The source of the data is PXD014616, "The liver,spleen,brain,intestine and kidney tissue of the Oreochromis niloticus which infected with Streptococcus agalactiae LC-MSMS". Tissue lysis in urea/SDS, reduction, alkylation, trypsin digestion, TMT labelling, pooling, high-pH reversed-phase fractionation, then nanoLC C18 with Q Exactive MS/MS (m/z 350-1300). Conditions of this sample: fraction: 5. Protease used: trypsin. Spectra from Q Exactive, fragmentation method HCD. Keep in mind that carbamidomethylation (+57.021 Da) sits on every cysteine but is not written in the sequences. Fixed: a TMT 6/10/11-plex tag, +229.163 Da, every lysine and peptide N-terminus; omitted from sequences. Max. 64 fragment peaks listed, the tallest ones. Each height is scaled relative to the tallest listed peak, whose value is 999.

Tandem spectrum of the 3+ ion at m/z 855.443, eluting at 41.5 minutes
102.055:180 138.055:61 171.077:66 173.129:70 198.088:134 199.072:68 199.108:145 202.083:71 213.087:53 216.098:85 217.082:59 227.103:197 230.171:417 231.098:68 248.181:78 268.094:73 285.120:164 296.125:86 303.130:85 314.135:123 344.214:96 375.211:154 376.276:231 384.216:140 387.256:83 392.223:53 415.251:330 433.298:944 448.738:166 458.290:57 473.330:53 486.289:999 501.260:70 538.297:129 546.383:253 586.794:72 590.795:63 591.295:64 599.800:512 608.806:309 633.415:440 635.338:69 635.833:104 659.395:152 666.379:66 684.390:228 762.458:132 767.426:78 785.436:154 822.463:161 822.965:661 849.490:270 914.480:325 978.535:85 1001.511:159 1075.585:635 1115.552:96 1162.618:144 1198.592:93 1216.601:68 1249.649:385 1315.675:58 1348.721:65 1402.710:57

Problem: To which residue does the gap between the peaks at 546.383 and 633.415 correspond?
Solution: Gap 87.032: serine (S), residue mass 87.032.

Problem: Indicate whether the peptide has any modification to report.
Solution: No modification to report.

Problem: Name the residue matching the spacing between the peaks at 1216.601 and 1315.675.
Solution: Spacing 99.074 -> valine (V), residue mass 99.068.

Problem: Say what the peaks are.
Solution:
imm. E: 102.06
internal NT-18: 198.09
internal ES-18: 199.07
internal PT: 199.11
internal SN: 202.08
internal TE-18: 213.09
internal NT: 216.10
internal ES: 217.08
internal PE: 227.10
whole tag: 230.17
internal TE: 231.10
internal SNT-18: 285.12
internal SPE-18: 296.13
internal SNT: 303.13
internal SPE: 314.14
b1: 344.21
y1: 376.28
a2: 387.26
b2: 415.25
y2: 433.30
a3: 458.29
b3: 486.29
y8^2: 538.30
y3: 546.38
y4: 633.42
b5-18: 666.38
b5: 684.39
y5: 762.46
b6-18: 767.43
b6: 785.44
y6: 849.49
b7: 914.48
y7: 978.54
b8: 1001.51
y8: 1075.59
b9: 1115.55
y9: 1162.62
b10-18: 1198.59
b10: 1216.60
y10: 1249.65
b11: 1315.68
y11: 1348.72
b12: 1402.71

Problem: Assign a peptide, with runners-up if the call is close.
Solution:
#1 NAAPTTESNTVSSPESESLGK - very high

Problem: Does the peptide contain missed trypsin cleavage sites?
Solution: Zero missed sites.